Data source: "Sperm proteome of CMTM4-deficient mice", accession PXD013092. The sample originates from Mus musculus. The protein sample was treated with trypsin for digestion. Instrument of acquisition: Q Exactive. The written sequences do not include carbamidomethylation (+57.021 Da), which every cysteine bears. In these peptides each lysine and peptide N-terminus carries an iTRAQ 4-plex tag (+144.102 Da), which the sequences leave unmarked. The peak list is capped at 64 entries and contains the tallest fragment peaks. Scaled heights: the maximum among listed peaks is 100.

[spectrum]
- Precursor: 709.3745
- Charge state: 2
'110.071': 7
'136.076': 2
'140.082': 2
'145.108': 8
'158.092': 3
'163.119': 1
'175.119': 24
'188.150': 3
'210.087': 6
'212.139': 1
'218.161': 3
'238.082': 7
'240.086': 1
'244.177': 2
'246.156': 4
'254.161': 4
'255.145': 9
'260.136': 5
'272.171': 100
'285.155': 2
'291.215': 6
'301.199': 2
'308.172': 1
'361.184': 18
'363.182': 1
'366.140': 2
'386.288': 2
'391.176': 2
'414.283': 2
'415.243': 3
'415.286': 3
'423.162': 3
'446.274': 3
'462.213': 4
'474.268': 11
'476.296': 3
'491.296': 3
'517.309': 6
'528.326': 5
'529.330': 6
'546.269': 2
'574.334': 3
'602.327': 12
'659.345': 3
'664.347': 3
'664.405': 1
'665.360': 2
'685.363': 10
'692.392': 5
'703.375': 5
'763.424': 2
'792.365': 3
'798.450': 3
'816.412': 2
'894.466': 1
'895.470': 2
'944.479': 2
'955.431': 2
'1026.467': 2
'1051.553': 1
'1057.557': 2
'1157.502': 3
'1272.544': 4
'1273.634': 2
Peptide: TDLQTITNDPR, 99%
Calculated mass: 1416.7331 Da
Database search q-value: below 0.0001
Protein: Collagen alpha-3(VI) chain (Col6a3, E9PWQ3)
Species: Mus musculus
Observed mass: 1416.734 Da
Order not shown by the fragments: I6-D9
Assigned peaks: intact tag 145.108 | y1-17 158.092 | y1 175.119 | a1 218.161 | b1 246.156 | y2-18 254.161 | y2-17 255.145 | y2 272.171 | b2 361.184 | a3 446.274 | b3 474.268 | a4 574.334 | b4 602.327 | b5-18 685.363 | b5 703.375 | b6-18 798.450 | y8 944.479 | y9 1057.557